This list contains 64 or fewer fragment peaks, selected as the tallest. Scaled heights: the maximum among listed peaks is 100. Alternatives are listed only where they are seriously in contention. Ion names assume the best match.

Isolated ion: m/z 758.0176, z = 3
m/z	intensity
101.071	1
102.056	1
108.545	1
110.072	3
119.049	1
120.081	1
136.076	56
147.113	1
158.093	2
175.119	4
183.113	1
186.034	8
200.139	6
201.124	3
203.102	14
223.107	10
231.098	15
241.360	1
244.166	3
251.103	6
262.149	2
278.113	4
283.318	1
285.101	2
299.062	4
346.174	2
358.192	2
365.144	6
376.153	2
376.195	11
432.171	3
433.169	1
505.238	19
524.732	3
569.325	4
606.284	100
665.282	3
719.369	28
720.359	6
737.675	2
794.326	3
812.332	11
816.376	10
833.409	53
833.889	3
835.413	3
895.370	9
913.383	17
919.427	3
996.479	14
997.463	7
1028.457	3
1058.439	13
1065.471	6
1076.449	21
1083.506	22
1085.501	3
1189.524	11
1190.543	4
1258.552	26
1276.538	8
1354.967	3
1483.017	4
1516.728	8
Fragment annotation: 175.119 (y1 +R) | 262.149 (y2 +S) | 376.195 (y3 +N) | 505.238 (y4 +E) | 606.284 (y5 +T) | 719.369 (y6 +I) | 833.409 (y7 +N) | 996.479 (y8 +Y) | 1083.506 (y9 +S) | 231.098 (b2 +TE) | 812.332 (b7) | 913.383 (b8 +T) | 1076.449 (b9 +Y) | 1189.524 (b10 +L) | 833.889 (b14++) | 158.093 (y1-NH3) | 816.376 (y7-NH3) | 665.282 (b6-H2O) | 794.326 (b7-H2O) | 895.370 (b8-H2O) | 1058.439 (b9-H2O) | 1258.552 (b11-H2O) | 203.102 (a2) | 183.113 (internal VT-H2O) | 201.124 (internal VT) | 223.107 (internal SY-CO) | 251.103 (internal SY) | 278.113 (internal YN) | 365.144 (internal SYN) | 432.171 (internal TENS) | 102.056 (Imm-E) | 110.072 (Imm-H) | 136.076 (Imm-Y)
Potential peptides:
1) TEVTDHETYLSYNITENSR [firm, 99%]
Theoretical neutral mass: 2271.0291 Da
Intensity explained: 82%
Source protein: AT05261p (CG31652, Q58CJ1)
Protein's organism: Drosophila melanogaster
Residues the ladder does not order: T1-E2, V3-E7

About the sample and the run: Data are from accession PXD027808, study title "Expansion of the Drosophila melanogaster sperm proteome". This one is from Drosophila melanogaster. The sample: strain: w1118; material: sperm from seminal vesicles; time: 7 days old; medium: cornmeal medium. Protease used: trypsin. Tandem mass spectra were obtained on Q Exactive.